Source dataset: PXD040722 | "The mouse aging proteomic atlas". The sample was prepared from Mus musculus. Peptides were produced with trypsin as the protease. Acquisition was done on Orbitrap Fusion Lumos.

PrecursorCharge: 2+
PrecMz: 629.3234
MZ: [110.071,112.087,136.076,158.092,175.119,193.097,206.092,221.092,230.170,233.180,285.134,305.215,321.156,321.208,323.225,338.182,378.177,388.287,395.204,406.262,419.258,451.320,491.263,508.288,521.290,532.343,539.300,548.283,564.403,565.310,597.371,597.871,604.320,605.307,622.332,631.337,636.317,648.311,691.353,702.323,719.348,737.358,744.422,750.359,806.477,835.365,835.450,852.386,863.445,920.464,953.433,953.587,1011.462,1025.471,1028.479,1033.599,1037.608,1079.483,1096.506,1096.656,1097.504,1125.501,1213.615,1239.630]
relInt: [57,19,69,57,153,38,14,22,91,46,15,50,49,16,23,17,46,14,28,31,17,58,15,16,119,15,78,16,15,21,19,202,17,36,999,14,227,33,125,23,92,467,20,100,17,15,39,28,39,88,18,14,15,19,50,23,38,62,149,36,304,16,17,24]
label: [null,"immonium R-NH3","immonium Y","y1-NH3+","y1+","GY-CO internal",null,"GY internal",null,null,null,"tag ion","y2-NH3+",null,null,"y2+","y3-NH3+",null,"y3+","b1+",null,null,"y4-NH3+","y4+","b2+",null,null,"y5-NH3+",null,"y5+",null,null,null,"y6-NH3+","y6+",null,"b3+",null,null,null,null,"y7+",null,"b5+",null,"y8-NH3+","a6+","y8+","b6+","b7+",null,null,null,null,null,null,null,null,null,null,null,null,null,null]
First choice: [TMTpro]-TDN[Deamidated]GGLGYR 0.99
Formula: C47[13C]7H85N13[15N]2O19
Calculated monoisotopic mass: 1256.6322 Da
Precursor error: +0.1 ppm
Bond coverage: 8 of 8
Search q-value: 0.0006
From protein: Low-density lipoprotein receptor-related protein 2 (Lrp2, A2ARV4)
Taxon: Mus musculus
Order not fixed by the main ion series: none